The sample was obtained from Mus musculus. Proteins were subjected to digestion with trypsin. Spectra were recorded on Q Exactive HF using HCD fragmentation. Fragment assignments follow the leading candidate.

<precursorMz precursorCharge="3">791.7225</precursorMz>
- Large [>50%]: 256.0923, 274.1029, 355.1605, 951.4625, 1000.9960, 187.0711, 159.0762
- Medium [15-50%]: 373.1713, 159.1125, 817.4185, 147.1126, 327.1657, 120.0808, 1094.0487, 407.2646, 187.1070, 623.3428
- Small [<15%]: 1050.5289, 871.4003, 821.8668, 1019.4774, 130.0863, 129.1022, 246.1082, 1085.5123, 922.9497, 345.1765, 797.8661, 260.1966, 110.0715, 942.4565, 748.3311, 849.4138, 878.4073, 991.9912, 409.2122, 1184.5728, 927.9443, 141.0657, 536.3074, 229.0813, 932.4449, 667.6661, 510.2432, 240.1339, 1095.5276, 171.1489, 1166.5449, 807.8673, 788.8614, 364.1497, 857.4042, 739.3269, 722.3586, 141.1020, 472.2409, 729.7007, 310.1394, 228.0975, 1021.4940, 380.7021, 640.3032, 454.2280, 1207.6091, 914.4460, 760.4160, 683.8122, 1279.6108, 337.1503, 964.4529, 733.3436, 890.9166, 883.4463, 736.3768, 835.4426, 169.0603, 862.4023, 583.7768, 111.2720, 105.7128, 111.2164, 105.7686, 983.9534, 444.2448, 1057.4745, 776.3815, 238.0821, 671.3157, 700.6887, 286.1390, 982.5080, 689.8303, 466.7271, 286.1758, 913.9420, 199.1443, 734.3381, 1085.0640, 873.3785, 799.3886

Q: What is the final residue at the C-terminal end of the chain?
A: That is lysine (K).

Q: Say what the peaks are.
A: y1+ (147.1126), y2+ (260.1966), y3+ (407.2646), y4+ (536.3074), y5+ (623.3428), y6++ (380.7021), y7+ (817.4185), y7++ (409.2122), y8+ (932.4449), y8++ (466.7271), y9+ (1019.4774), y9++ (510.2432), y10+ (1166.5449), y10++ (583.7768), y14++ (849.4138), y15++ (922.9497), y16++ (951.4625), y17++ (1000.9960), y18++ (1050.5289), y18+++ (700.6887), y19++ (1094.0487), y19+++ (729.7007), b2+ (187.0711), b3+ (274.1029), b4+ (373.1713), b5+ (472.2409), b11+ (1207.6091), b18++ (983.9534), b19++ (1057.4745), y1-H2O+ (129.1022), y1-NH3+ (130.0863), y15-H2O++ (913.9420), y16-H2O++ (942.4565), y17-H2O++ (991.9912), b2-H2O+ (169.0603), b3-H2O+ (256.0923), b4-H2O+ (355.1605), b5-H2O+ (454.2280), a2+ (159.0762), a3+ (246.1082), a4+ (345.1765), a5+ (444.2448), internal SV-CO (159.1125), internal VV-CO (171.1489), internal SV (187.1070), internal VV (199.1443), internal SVV (286.1758), internal SEF (364.1497), imm. H (110.0715), imm. F (120.0808), y15-H2O++ isotope (914.4460)

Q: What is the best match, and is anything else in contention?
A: DASVVGFFRDLFSDGHSEFLK (confidence 0.99)